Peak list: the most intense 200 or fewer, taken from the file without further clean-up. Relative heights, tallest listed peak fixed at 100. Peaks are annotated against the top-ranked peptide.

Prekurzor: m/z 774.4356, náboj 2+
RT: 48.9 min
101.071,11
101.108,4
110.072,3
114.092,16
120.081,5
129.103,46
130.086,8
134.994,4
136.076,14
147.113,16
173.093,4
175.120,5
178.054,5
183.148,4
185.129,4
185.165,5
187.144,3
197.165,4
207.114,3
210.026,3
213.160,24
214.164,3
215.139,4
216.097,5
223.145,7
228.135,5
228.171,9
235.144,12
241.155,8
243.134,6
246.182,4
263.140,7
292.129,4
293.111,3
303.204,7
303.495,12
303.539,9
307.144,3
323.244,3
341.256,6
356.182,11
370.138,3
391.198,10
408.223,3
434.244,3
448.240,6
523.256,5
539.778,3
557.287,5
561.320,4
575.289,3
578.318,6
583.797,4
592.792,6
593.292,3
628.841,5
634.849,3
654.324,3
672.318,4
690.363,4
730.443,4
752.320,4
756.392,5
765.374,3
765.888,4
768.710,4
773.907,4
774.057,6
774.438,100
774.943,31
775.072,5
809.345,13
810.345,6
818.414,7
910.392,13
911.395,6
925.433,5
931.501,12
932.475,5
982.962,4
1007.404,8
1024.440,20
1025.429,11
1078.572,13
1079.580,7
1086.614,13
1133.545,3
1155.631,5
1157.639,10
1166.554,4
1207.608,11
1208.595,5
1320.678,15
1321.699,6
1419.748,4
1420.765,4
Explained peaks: imm(Q) at 101.071 | a1 at 101.108 | imm(F) at 120.081 | y1-H2O at 129.103 | y1-NH3 at 130.086 | y1 at 147.113 | b2 at 228.171 | y2 at 246.182 | y3 at 303.204 | b3-H2O at 323.244 | b3 at 341.256 | y4 at 434.244 | y6 at 690.363 | b6 at 730.443 | p²⁺ at 774.438 | p²⁺ M+1 at 774.943 | y7 at 818.414 | y8 at 931.501 | y9 at 1078.572 | y9 M+1 at 1079.580 | y10 at 1207.608 | y11 at 1320.678 | y12 at 1419.748
Peptide: KVIEFLQQQMGVK 99%
Molecular formula: C70H118N18O19S
Theoretical neutral mass: 1546.8541 Da
Protein: Isocitrate dehydrogenase [NADP] (icd, A0ABT6TD27)
Protein positions: 174-186
Order not fixed by the main ion series: none

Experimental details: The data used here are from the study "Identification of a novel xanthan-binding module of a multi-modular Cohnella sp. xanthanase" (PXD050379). Sample species: Cohnella sp. Conditions of this sample: strain: 56 VKM B-36720; genome: JAZDQE000000000; material: culture supernatant (secretome); extract: in-gel tryptic digest. Proteolysis was carried out with trypsin. The mass spectrometer used was Q Exactive HF, with HCD as the fragmentation method.